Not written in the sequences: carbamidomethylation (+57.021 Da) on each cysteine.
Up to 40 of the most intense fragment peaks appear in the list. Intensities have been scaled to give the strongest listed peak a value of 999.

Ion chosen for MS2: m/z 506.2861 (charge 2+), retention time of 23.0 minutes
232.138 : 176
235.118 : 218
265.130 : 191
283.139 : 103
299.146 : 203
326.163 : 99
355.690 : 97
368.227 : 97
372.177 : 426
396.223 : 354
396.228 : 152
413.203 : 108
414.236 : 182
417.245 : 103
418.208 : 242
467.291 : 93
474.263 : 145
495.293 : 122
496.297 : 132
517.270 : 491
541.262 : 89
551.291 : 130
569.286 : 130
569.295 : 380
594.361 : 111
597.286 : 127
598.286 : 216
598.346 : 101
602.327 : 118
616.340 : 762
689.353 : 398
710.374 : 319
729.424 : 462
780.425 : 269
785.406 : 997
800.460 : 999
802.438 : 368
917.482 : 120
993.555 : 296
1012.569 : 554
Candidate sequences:
1) QT[-18.0106]AIVVADGR | good
Mods: dehydration on T2 | Theoretical neutral mass: 1010.5509 Da | Error: +6.7 ppm | Source protein: Trypsin-like peptidase (CCNA_00135, A0A0H3C3U5) | Residues: 93-102
Fragment annotation:
232.138 : 176 "y(2)"
235.118 : 218 "?"
265.130 : 191 "b(3)-H2O"
283.139 : 103 "b(3)"
299.146 : 203 "?"
326.163 : 99 "?"
355.690 : 97 "?"
368.227 : 97 "a(4)"
372.177 : 426 "?"
396.223 : 354 "b(4)"
396.228 : 152 "?"
413.203 : 108 "?"
414.236 : 182 "?"
417.245 : 103 "?"
418.208 : 242 "y(4)"
467.291 : 93 "?"
474.263 : 145 "?"
495.293 : 122 "b(5)"
496.297 : 132 "?"
517.270 : 491 "y(5)"
541.262 : 89 "?"
551.291 : 130 "?"
569.286 : 130 "?"
569.295 : 380 "?"
594.361 : 111 "b(6)"
597.286 : 127 "?"
598.286 : 216 "?"
598.346 : 101 "?"
602.327 : 118 "?"
616.340 : 762 "y(6)"
689.353 : 398 "?"
710.374 : 319 "?"
729.424 : 462 "y(7)"
780.425 : 269 "b(8)"
785.406 : 997 "?"
800.460 : 999 "y(8)"
802.438 : 368 "?"
917.482 : 120 "?"
993.555 : 296 "?"
1012.569 : 554 "?"

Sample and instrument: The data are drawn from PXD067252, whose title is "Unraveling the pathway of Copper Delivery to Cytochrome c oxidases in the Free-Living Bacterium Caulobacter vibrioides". Material from Caulobacter vibrioides NA1000 was analysed. Sample conditions: strain: NA1000; material: whole cells. Protease used: trypsin. Source instrument: timsTOF Pro.